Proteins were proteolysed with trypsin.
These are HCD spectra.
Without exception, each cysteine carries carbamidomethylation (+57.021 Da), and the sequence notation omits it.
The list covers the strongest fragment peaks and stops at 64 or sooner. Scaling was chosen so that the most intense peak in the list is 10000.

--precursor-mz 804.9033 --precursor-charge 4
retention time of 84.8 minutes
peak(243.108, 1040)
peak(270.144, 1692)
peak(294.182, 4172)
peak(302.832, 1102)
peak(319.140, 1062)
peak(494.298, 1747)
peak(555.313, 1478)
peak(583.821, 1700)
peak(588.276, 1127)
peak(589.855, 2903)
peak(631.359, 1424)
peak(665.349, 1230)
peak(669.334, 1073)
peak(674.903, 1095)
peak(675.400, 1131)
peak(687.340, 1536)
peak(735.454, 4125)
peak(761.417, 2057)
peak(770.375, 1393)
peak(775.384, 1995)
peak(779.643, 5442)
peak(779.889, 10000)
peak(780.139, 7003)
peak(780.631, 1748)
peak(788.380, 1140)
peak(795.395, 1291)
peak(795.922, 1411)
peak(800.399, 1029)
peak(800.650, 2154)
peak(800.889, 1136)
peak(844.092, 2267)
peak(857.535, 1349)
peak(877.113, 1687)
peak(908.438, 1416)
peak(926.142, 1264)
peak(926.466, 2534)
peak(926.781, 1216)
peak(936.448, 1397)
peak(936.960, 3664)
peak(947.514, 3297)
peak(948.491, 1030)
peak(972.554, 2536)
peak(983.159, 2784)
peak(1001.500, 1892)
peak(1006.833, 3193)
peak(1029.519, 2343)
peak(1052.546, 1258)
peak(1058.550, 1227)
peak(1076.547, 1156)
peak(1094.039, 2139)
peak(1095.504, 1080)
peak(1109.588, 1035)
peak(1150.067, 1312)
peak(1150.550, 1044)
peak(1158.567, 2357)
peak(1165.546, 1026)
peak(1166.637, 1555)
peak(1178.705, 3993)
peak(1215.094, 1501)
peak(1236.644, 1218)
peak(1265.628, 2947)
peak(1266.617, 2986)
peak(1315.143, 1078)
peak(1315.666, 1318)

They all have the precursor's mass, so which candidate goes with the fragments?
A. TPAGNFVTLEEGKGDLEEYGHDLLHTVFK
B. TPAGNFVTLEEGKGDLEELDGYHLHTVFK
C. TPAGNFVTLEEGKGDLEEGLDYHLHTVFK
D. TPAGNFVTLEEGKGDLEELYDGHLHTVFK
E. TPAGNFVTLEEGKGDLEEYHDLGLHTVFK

A, peptide TPAGNFVTLEEGKGDLEEYGHDLLHTVFK.

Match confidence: 0.99
Peak annotations: 243.108 (AGN internal) | 270.144 (b3+) | 294.182 (y2+) | 319.140 (GNF internal) | 494.298 (y4+) | 555.313 (y9++) | 583.821 (y10++) | 588.276 (b6+) | 631.359 (y5+) | 665.349 (y11++) | 669.334 (b7-H2O+) | 687.340 (b7+) | 770.375 (b8-H2O+) | 779.643 (y28++++) | 779.889 (y28++++ M+1) | 780.139 (y28++++ M+2) | 788.380 (b8+) | 800.399 (precursor-H2O++++) | 800.650 (precursor-NH3++++) | 844.092 (y22+++) | 857.535 (y7+) | 877.113 (y23+++) | 908.438 (y15++) | 926.142 (y24+++) | 936.960 (y16++) | 972.554 (y8+) | 983.159 (y26+++) | 1006.833 (y27+++) | 1029.519 (y18++) | 1094.039 (y19++) | 1150.067 (y20-NH3++) | 1158.567 (y20++) | 1166.637 (y10+) | 1215.094 (y21++) | 1265.628 (y22++) | 1315.143 (y23++)